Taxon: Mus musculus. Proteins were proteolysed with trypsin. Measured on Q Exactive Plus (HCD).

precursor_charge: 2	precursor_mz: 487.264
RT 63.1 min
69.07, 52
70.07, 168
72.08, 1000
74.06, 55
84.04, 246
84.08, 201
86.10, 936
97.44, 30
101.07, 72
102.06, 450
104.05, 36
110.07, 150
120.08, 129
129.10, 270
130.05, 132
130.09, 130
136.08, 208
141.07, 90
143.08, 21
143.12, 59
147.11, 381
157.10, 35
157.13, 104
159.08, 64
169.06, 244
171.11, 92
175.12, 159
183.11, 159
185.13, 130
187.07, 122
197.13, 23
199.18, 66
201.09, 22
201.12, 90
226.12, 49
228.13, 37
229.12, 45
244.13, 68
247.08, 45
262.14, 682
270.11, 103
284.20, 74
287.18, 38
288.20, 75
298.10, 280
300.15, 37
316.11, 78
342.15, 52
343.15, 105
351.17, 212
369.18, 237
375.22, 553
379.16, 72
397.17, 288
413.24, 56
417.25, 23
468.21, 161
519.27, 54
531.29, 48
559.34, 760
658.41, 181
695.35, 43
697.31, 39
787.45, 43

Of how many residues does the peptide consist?
Residue count: 9.

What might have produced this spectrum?
1. EGEVAIIDK (99%)

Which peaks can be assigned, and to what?
- 147.11: y1
- 262.14: y2
- 375.22: y3
- 559.34: y5
- 658.41: y6
- 787.45: y7
- 187.07: b2
- 316.11: b3
- 129.10: y1-H2O
- 130.09: y1-NH3
- 244.13: y2-H2O
- 169.06: b2-H2O
- 298.10: b3-H2O
- 397.17: b4-H2O
- 468.21: b5-H2O
- 102.06: a1
- 159.08: a2
- 143.12: int. VA-CO
- 157.13: int. AI-CO
- 171.11: int. VA
- 185.13: int. AI
- 201.12: int. EV-CO
- 229.12: int. EV
- 284.20: int. VAI
- 300.15: int. EVA
- 413.24: int. EVAI
- 72.08: V immonium
- 84.04: E-H2O immonium
- 84.08: K-NH3 immonium
- 86.10: L/I immonium

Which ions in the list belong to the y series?
y1, y2, y3, y5, y6 and y7.